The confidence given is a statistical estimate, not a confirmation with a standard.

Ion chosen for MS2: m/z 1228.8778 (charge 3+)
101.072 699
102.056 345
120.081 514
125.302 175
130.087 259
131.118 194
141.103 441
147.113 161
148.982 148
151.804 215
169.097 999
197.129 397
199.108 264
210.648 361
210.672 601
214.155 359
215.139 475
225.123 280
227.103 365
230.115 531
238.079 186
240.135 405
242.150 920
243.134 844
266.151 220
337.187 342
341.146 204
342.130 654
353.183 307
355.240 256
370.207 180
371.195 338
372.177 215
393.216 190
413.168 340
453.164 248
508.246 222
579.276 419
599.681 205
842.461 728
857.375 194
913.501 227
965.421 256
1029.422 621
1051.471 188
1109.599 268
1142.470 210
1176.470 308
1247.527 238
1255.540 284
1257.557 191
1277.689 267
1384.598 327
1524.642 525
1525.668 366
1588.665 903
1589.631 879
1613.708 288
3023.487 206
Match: IEEALDGHDAGFETQLQLEPEDAFGDYDADM[+15.9949]VK
Posterior probability: 90%
Modifications: oxidation on M31
Monoisotopic mass: 3683.6097 Da
Observed mass: 3683.612 Da
Fragment assignments: 101.07: imm. Q; 102.06: imm. E; 120.08: imm. F; 130.09: y1-NH3; 147.11: y1; 215.14: a2; 225.12: b2-H2O; 243.13: b2; 342.13: internal-PED; 353.18: internal-QLE-H2O; 370.21: internal-QLQ; 371.20: internal-QLE; 372.18: b3; 393.22: y3; 413.17: internal-PEDA; 508.25: y4; 579.28: y5; 857.38: y7; 965.42: y9-CH4SO; 1029.42: y9; 1051.47: b10; 1176.47: y10; 1247.53: y11; 1255.54: b12; 1384.60: b13; 1524.64: y14-CH4SO; 1588.67: y14; 1613.71: b15

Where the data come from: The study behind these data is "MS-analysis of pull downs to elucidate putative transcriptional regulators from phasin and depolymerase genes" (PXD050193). Sample source (organism): Cupriavidus necator H16. Biotinylated promoter DNA on streptavidin magnetic beads pulled down proteins from French-press lysates. Eluates were separated by SDS-PAGE, then in-gel reduced, alkylated and trypsin-digested, and desalted on C18 StageTips. Analysis used a 50 cm C18 nanoLC column on a Q Exactive HF, DDA top10 HCD. Digestion: trypsin. MS instrument: Q Exactive HF. Peaks come from MaxQuant's processed lists, in which most multiply charged fragments are given as 1+.